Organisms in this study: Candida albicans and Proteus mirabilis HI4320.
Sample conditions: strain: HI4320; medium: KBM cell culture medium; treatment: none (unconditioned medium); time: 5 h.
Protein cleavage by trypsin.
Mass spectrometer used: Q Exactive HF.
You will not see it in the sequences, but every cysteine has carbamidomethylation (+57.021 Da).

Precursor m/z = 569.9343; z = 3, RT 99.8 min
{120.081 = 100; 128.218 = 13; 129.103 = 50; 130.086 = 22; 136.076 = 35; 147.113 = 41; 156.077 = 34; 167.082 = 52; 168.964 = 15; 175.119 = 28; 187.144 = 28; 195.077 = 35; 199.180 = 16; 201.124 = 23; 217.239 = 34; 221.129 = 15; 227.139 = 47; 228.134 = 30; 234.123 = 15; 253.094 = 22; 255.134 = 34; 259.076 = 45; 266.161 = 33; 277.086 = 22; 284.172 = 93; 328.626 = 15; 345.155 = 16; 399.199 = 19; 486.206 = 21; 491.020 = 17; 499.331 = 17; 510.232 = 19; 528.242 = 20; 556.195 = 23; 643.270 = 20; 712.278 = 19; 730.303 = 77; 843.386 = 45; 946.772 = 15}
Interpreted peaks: 147.113 y1; 284.172 y2; 399.199 y3; 528.242 y4; 643.270 y5; 730.303 y6; 843.386 y7; 277.086 b2; 129.103 y1-H2O; 130.086 y1-NH3; 266.161 y2-H2O; 510.232 y4-H2O; 259.076 b2-H2O; 486.206 b4-H2O; 201.124 internal LS; 228.134 internal LN; 253.094 internal DH; 120.081 imm. F
Best hit: EM[+15.9949]LNFTLLSDEDHK (confident, 99%)
Mods: oxidation on M2 | Elemental formula: C73H114N18O27S | Theoretical neutral mass: 1706.7822 Da | Matched intensity: 57% | From protein: thioredoxin-dependent peroxiredoxin (bcp, B4EY80) | Position in protein: 85-98 | Neutral mass: 1706.781 Da | Order not fixed by the main ion series: E1-M2, L3-L7